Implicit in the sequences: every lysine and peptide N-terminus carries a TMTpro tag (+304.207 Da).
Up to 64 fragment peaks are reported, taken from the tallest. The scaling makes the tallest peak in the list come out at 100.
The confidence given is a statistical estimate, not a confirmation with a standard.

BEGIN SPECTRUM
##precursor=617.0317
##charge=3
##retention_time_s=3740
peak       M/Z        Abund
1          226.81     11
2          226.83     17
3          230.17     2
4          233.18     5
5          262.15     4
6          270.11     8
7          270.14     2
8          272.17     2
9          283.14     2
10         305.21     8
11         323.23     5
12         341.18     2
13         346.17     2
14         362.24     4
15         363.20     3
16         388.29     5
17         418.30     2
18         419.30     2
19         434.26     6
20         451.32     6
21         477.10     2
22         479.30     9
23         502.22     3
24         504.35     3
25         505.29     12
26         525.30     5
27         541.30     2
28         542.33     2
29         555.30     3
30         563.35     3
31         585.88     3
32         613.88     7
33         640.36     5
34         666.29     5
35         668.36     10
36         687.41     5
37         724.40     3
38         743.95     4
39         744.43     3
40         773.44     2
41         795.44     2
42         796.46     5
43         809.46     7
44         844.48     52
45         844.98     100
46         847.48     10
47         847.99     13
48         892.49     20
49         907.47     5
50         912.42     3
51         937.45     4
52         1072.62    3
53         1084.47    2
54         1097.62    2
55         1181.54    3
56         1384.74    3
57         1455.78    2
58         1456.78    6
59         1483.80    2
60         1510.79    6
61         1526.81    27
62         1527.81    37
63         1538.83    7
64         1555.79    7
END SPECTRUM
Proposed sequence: GYKPATFLTSR (0.90)
Modifications: only the fixed ones
Formula: C73[13C]14H139N17[15N]4O22
Intensity explained: 15%
Backbone bonds with an ion: 9 of 10
Protein match: Secreted trypsin-like serine protease (Bd3481, Q6MHQ9)
Taxon: Bdellovibrio bacteriovorus
Order not shown by the fragments: S10-R11
Fragment assignments:
262.15	y2
305.21	intact tag
346.17	y3-NH3
362.24	b1
363.20	y3
479.30	b3²⁺
525.30	b2
563.35	b5²⁺
613.88	b6²⁺
687.41	b7²⁺
724.40	y6
743.95	b8²⁺
744.43	y10²⁺
795.44	y7
892.49	y8

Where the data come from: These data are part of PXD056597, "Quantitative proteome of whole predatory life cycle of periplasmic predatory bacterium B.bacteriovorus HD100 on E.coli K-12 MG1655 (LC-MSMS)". Species sampled: Bdellovibrio bacteriovorus HD100. Conditions of this sample: strain: HD100 and K-12 MG1655; material: cell pellet; genotype: wild type; medium: Ca/HEPES buffer. Peptides were generated by digestion with trypsin. Source instrument: Orbitrap Fusion Lumos.